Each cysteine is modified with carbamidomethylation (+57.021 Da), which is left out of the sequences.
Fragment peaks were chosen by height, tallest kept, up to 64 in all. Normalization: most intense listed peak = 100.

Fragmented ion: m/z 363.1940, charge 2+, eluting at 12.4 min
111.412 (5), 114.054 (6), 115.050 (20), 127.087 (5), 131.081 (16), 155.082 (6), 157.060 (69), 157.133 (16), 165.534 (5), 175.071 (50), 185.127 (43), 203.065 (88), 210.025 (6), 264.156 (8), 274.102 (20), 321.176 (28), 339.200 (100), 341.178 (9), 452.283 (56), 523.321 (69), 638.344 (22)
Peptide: SDAIGPR[Label:13C(6)15N(4)], probability 99%
Mods: a heavy SILAC label on R7
Monoisotopic mass: 724.3743 Da
Error: -1.2 ppm
Matched intensity: 71%
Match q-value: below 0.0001
Organism: Homo sapiens
Order not fixed by the main ion series: G5-P6
Fragment matches: 127.087 (int. GP-CO), 155.082 (int. GP), 175.071 (a2), 185.127 (y1), 203.065 (b2), 274.102 (b3), 339.200 (y3), 452.283 (y4), 523.321 (y5), 638.344 (y6)

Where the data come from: Sample: Homo sapiens. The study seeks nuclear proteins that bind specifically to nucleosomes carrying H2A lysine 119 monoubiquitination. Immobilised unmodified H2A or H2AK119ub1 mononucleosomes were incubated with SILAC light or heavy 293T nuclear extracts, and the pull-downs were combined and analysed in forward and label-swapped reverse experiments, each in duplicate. Experimental condition: strain: HEK293T; material: nuclear extract pull-down; extract: mononucleosome pull-down, in-gel digest; bait: H2AK119ub1 mononucleosome and unmodified H2A mononucleosome mixed. Protease for the digest: trypsin. Measured on Q Exactive (HCD).